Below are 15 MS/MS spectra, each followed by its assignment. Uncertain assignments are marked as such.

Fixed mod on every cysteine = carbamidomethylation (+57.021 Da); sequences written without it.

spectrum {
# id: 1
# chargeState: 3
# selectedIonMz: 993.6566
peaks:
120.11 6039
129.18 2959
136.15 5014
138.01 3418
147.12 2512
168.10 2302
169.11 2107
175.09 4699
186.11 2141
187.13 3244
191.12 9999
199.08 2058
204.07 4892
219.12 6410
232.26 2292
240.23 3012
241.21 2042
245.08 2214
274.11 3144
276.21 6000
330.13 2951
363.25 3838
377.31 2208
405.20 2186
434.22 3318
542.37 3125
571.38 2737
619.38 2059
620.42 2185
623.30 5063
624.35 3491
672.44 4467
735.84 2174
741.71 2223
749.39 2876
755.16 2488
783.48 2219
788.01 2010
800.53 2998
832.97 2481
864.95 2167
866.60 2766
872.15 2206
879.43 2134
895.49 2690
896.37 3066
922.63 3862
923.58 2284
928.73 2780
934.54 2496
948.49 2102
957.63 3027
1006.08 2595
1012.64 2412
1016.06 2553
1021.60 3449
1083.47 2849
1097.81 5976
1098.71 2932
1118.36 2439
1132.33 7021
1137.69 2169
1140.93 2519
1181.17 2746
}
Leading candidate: AFGES[Phospho]S[Phospho]TES[Phospho]DEEEEEGCGHTHCVR 35%; alternatively AFGESS[Phospho]T[Phospho]ES[Phospho]DEEEEEGCGHTHCVR 30%; alternatively AFGES[Phospho]ST[Phospho]ES[Phospho]DEEEEEGCGHTHCVR 30%
The fragments leave the site open.
What each peak is for the leading candidate:
175.09: y(1)
274.11: y(2)
434.22: y(3)
571.38: y(4)
672.44: y(5)
866.60: y(7)
1083.47: y(9)
542.37: y(9)^2+
735.84: y(12)^2+
800.53: y(13)^2+
864.95: y(14)^2+
922.63: y(15)^2+
1006.08: y(16)^2+
219.12: b(2)
276.21: b(3)
405.20: b(4)
755.16: b(12)^2+
1021.60: y(17)-H3PO4^2+
1118.36: b(9)-H2O
191.12: a(2)
120.11: immonium F

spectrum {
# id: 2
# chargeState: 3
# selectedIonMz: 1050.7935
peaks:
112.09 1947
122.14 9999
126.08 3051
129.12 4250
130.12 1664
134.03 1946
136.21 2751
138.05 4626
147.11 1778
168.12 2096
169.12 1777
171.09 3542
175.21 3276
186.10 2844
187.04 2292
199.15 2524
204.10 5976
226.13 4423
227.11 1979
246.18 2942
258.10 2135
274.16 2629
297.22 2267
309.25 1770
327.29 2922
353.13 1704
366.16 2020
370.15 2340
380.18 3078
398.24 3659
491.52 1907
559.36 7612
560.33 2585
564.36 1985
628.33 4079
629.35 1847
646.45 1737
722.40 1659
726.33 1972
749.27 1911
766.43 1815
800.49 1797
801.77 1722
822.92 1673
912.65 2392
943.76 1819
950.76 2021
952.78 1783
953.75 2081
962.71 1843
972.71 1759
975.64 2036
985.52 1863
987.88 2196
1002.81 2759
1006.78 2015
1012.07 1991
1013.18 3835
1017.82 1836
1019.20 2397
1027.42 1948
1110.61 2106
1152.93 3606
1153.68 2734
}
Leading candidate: unassigned

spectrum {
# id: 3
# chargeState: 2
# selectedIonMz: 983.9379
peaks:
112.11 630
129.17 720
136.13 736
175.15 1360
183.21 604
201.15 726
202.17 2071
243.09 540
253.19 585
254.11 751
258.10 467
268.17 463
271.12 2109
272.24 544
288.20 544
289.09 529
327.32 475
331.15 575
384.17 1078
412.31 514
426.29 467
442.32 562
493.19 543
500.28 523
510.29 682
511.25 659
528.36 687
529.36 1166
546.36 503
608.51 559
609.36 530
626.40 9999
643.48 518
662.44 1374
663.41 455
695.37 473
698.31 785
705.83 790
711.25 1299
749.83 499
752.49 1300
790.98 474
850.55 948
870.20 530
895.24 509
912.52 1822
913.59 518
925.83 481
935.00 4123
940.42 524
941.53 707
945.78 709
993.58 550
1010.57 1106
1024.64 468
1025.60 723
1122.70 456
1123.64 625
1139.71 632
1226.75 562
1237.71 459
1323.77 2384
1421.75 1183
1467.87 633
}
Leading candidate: NSSLGSPSNLCGS[Phospho]PPGSIR 95%
Modified residues: phosphorylation on S13 | Monoisotopic mass: 1965.8616 Da | Intensity explained: 69%
What each peak is:
175.15: y(1)
288.20: y(2)
529.36: y(5)
626.40: y(6)
850.55: y(8)
1010.57: y(9)
1123.64: y(10)
1237.71: y(11)
1421.75: y(13)
711.25: y(13)^2+
202.17: b(2)
546.36: b(6)
643.48: b(7)
608.51: y(6)-H2O
695.37: y(7)-H3PO4
752.49: y(8)-H3PO4
912.52: y(9)-H3PO4
1025.60: y(10)-H3PO4
1139.71: y(11)-H3PO4
1226.75: y(12)-H3PO4
1323.77: y(13)-H3PO4
662.44: y(13)-H3PO4^2+
1467.87: y(15)-H3PO4
790.98: y(16)-H3PO4^2+
271.12: b(3)-H2O
384.17: b(4)-H2O
442.32: b(5)-NH3
528.36: b(6)-H2O
940.42: b(10)-NH3
935.00: prec-H3PO4^2+
913.59: y(9)-H3PO4 isotope

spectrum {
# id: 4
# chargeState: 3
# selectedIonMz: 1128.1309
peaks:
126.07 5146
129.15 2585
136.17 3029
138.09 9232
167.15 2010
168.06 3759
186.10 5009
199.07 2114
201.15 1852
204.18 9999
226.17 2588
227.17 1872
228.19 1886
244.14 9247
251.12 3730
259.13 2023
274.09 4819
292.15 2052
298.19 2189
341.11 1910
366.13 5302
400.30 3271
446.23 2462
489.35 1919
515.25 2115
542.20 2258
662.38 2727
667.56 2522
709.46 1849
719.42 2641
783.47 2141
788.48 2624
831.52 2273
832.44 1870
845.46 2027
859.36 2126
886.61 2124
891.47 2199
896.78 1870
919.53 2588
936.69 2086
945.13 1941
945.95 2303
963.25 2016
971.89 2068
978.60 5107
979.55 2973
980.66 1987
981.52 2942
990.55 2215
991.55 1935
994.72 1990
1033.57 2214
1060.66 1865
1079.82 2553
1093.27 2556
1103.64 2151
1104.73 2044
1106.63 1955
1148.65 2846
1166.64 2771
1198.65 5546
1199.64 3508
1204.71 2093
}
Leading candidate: none found

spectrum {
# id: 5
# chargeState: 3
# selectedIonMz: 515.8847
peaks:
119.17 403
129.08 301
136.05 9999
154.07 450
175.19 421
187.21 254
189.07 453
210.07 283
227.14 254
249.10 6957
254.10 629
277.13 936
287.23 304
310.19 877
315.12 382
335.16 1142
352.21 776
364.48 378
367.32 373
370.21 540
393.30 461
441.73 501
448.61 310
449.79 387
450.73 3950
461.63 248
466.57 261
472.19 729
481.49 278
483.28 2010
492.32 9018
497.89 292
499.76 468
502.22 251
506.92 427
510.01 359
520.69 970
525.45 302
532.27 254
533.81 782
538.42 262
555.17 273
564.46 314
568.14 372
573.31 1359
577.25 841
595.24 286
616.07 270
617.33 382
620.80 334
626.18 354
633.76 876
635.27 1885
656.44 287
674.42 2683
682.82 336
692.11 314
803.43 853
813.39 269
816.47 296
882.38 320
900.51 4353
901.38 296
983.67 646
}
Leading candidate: YLSTT[Phospho]PETTHCR 90%
Modified residues: phosphorylation on T5 | Monoisotopic mass: 1544.6331 Da | Intensity explained: 70%
What each peak is:
175.19: y(1)
335.16: y(2)
472.19: y(3)
573.31: y(4)
674.42: y(5)
803.43: y(6)
900.51: y(7)
450.73: y(7)^2+
635.27: y(10)^2+
277.13: b(2)
656.44: y(5)-H2O
492.32: y(8)-H3PO4^2+
249.10: a(2)
483.28: prec-H3PO4^3+
136.05: immonium Y
901.38: y(7) isotope

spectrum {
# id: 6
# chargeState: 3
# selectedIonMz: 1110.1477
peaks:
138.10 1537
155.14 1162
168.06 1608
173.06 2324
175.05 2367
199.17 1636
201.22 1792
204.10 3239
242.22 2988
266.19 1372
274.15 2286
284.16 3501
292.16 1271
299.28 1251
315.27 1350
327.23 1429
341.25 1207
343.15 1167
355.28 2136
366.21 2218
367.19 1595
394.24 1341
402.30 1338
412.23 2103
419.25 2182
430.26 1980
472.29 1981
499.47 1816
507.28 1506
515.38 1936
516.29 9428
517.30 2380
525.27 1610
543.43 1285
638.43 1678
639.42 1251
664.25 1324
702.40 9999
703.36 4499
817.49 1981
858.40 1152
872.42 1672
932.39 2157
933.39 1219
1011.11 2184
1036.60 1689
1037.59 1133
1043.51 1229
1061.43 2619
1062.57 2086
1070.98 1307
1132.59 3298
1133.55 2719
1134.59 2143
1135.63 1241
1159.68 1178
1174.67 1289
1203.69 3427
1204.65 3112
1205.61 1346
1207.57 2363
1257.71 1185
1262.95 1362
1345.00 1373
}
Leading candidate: LSTAGLFQTDCEHADS[Phospho]LAQAAEDDWPPFR 80%; alternatively LSTAGLFQT[Phospho]DCEHADSLAQAAEDDWPPFR 15%
The fragments leave the site open.
What each peak is for the leading candidate:
175.05: y(1)
419.25: y(3)
516.29: y(4)
702.40: y(5)
817.49: y(6)
932.39: y(7)
1061.43: y(8)
1132.59: y(9)
1203.69: y(10)
201.22: b(2)
430.26: b(5)
543.43: b(6)
284.16: b(3)-H2O
355.28: b(4)-H2O
412.23: b(5)-H2O
525.27: b(6)-H2O
858.40: b(16)-H3PO4^2+
1207.57: b(23)-H3PO4^2+
173.06: a(2)
274.15: a(3)
1043.51: y(8)-H2O or y(27)^3+
517.30: y(4) isotope
703.36: y(5) isotope
933.39: y(7) isotope
1062.57: y(8) isotope
1133.55: y(9) isotope
1204.65: y(10) isotope

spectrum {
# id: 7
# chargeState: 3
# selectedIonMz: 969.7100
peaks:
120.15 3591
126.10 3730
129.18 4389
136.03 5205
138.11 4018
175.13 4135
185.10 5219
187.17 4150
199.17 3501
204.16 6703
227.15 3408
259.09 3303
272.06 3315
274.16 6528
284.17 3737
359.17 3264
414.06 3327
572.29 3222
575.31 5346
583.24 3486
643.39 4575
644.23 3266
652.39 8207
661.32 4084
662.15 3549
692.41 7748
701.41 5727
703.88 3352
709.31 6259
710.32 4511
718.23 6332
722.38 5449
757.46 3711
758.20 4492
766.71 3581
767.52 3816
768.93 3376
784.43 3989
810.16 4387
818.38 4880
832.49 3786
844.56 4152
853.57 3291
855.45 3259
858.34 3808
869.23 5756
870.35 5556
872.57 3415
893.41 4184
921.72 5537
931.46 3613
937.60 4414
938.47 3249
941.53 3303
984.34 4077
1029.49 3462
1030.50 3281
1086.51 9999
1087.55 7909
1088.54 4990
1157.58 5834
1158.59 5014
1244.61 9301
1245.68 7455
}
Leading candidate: none found

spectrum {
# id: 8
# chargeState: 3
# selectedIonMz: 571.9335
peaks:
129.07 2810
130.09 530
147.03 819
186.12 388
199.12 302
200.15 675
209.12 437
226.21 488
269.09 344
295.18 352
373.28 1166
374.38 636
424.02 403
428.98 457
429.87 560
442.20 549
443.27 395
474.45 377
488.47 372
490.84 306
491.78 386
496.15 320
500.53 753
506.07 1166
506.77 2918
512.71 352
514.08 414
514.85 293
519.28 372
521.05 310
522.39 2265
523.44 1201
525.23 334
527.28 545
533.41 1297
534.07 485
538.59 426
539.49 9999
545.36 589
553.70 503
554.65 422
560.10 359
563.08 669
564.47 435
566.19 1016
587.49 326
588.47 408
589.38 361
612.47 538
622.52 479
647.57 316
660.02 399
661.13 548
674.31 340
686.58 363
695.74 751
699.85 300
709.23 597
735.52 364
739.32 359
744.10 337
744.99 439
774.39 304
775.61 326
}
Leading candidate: KPDET[Phospho]PM[Oxidation]FDPSLLK 45%; alternatively KPDETPM[Oxidation]FDPS[Phospho]LLK 35%
The fragments leave the site open.
What each peak is for the leading candidate:
147.03: y(1)
373.28: y(3)
226.21: b(2)
129.07: y(1)-H2O
735.52: b(13)-H3PO4^2+
539.49: prec-H3PO4^3+
566.19: prec-H2O^3+

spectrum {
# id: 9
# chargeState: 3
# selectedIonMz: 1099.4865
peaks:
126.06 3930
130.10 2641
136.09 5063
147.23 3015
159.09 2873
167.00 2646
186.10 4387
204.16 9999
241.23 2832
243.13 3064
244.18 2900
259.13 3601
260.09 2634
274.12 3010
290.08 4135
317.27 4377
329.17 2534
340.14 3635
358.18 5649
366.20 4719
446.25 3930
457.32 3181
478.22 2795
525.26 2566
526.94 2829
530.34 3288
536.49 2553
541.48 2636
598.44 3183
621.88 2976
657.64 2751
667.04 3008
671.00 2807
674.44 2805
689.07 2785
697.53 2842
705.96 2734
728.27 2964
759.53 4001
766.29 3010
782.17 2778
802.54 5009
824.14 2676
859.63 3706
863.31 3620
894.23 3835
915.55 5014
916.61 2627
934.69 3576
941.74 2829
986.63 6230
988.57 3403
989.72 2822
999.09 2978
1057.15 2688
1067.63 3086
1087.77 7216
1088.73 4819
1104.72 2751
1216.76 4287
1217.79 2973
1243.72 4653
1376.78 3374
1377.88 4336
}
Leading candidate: not identified

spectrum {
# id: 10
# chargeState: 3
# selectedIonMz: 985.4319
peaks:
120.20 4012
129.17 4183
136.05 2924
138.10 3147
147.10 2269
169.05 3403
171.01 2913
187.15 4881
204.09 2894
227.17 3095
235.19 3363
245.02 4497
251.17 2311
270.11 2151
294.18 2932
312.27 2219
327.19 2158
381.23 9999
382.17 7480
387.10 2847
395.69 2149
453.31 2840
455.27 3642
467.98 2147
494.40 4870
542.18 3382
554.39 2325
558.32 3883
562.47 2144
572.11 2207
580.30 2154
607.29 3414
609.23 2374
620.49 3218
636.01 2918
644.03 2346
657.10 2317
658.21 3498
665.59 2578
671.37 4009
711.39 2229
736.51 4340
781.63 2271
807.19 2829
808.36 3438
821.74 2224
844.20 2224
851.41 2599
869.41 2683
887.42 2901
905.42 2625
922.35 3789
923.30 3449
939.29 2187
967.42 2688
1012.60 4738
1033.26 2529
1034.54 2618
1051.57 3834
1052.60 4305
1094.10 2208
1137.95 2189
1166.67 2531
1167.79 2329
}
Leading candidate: M[Oxidation]SFPETVDEILDVS[Phospho]EDEGEELISFK 95%
Modified residues: oxidation on M1 and phosphorylation on S14 | Monoisotopic mass: 2953.2715 Da | Intensity explained: 34%
What each peak is:
147.10: y(1)
294.18: y(2)
381.23: y(3)
494.40: y(4)
607.29: y(5)
736.51: y(6)
922.35: y(8)
1051.57: y(9)
1166.67: y(10)
235.19: b(2)
808.36: b(7)
1052.60: b(9)
129.17: y(1)-H2O
580.30: a(5)
781.63: y(13)^2+ or b(14)-H3PO4^2+
905.42: b(8)-H2O or y(8)-NH3
1034.54: y(9)-NH3 or b(9)-H2O
120.20: immonium F
1167.79: y(10) isotope

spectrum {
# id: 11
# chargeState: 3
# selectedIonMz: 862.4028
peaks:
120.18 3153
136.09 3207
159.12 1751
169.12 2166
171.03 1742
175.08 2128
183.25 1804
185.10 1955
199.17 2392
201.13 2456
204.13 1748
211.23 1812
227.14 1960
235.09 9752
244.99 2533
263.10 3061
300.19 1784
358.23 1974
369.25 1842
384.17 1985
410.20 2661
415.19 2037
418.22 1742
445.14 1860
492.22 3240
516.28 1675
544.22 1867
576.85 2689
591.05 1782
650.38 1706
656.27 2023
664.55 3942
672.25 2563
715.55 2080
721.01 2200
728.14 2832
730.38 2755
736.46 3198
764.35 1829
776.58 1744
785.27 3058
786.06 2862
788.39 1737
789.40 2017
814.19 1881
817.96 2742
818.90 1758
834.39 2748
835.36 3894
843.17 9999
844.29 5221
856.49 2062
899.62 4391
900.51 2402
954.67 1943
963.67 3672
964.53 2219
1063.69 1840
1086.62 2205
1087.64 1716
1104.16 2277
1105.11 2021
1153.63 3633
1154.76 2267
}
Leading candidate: DM[Oxidation]T[Phospho]SEQLDEILKNHTEIVFAR 45%; alternatively DFT[Phospho]SEQIDEILQNHTEIVFAR 25%; alternatively DM[Oxidation]TS[Phospho]EQLDEILKNHTEIVFAR 25%
What each peak is for the leading candidate:
175.08: y(1)
492.22: y(4)
835.36: y(7)
418.22: y(7)^2+
1086.62: y(9)
664.55: y(11)^2+
721.01: y(12)^2+
785.27: y(13)^2+
843.17: y(14)^2+
899.62: y(15)^2+
963.67: y(16)^2+
263.10: b(2)
244.99: b(2)-H2O
235.09: a(2)
856.49: prec-H2O^3+
120.18: immonium F
1087.64: y(9) isotope

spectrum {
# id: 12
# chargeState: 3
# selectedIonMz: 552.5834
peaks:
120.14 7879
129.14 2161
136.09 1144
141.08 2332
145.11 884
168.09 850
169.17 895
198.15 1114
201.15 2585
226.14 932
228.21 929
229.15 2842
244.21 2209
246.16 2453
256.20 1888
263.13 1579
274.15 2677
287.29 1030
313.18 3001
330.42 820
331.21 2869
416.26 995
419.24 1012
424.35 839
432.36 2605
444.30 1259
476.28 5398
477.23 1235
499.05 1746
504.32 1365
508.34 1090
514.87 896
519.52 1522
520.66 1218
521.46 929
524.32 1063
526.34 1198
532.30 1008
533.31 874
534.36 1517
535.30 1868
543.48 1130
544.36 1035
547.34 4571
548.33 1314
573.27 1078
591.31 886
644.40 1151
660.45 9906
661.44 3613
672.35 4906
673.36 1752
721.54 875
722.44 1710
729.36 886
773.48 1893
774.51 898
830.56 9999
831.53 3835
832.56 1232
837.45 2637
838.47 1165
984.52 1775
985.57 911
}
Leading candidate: LSCS[Phospho]SGPGLGLAEEAK 40%; alternatively LS[Phospho]CSSGPGLGLAEEAK 35%; alternatively LSCSS[Phospho]GPGLGLAEEAK 25%
The fragments leave the site open.
What each peak is for the leading candidate:
476.28: y(4)
547.34: y(5)
660.45: y(6)
830.56: y(8)
444.30: y(9)^2+
984.52: y(10)
201.15: b(2)
672.35: b(6)
499.05: b(10)^2+
129.14: y(1)-H2O
477.23: y(4) isotope
548.33: y(5) isotope
661.44: y(6) isotope
673.36: b(6) isotope
831.53: y(8) isotope
985.57: y(10) isotope

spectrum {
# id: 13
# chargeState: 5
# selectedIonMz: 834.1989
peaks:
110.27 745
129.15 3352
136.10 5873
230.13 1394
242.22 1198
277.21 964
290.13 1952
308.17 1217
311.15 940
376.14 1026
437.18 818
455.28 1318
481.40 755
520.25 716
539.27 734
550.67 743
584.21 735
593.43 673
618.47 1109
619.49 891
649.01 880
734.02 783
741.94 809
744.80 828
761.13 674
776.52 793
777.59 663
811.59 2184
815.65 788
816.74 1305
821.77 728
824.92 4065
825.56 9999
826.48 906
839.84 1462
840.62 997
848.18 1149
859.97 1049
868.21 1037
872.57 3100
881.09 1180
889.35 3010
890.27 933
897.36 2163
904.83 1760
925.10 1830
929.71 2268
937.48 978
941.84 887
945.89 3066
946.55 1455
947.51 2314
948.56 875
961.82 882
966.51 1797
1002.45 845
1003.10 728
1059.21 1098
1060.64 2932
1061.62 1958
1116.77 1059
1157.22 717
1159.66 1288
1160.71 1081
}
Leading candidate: no reliable match

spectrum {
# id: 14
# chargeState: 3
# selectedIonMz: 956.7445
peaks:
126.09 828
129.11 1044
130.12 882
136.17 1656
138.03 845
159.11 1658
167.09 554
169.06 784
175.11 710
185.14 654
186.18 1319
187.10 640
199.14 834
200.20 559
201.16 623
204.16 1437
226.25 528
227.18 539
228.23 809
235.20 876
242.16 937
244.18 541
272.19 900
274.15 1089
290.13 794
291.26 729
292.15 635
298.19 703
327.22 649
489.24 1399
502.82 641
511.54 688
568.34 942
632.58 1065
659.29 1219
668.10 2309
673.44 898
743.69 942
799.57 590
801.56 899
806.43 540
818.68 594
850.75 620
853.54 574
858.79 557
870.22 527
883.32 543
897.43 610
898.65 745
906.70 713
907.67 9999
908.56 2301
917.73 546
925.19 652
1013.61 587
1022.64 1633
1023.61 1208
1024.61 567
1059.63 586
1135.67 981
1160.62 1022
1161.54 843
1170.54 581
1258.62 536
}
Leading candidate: HPGGAGAEESELQAYIAQCQDS[Phospho]PTSGK 99%
Modified residues: phosphorylation on S22 | Monoisotopic mass: 2867.2069 Da | Intensity explained: 38%
What each peak is:
204.16: y(2)
489.24: y(5)
1059.63: y(9)
1258.62: y(11)
235.20: b(2)
175.11: b(4)^2+
806.43: b(9)
1022.64: b(11)
1135.67: b(12)
568.34: b(12)^2+
632.58: b(13)^2+
668.10: b(14)^2+
129.11: y(1)-H2O
186.18: y(2)-H2O
673.44: y(7)-H3PO4
801.56: y(8)-H3PO4
1170.54: y(10)-NH3
1160.62: y(11)-H3PO4
818.68: y(15)-H3PO4^2+
274.15: b(3)-H2O or y(3)-NH3
136.17: immonium Y
1023.61: b(11) isotope
1161.54: y(11)-H3PO4 isotope

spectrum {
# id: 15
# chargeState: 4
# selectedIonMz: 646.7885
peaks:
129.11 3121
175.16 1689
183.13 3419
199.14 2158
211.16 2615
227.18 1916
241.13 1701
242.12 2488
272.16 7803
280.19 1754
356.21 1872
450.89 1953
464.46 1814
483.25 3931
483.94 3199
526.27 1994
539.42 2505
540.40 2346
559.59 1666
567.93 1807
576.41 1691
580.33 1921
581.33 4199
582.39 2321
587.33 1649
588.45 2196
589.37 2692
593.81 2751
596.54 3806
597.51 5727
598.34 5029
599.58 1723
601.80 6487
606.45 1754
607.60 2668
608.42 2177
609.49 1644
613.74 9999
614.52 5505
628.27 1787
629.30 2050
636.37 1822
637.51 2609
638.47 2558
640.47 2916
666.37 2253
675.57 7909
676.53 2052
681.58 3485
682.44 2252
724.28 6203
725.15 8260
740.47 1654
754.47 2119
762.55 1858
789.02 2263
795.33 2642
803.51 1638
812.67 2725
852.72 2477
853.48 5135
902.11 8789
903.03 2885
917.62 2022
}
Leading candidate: M[Oxidation]SCSKAYGERYVASVQGSAPS[Phospho]PR 90%; alternatively M[Oxidation]SCSKAYGERYVASVQGS[Phospho]APSPR 5%
The fragments leave the site open.
Modified residues: oxidation on M1 and phosphorylation on S21 | Monoisotopic mass: 2583.1247 Da | Intensity explained: 25%
What each peak is for the leading candidate:
175.16: y(1)
272.16: y(2)
607.60: y(5)
581.33: y(16)^3+
681.58: b(6)
675.57: b(11)^2+
725.15: b(12)^2+
483.94: b(12)^3+
853.48: b(15)^2+
917.62: b(16)^2+
596.54: y(6)-H3PO4

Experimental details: Species: Homo sapiens. The measurements were made on Orbitrap Fusion Lumos. Expect fragment mass errors of up to 0.5 m/z.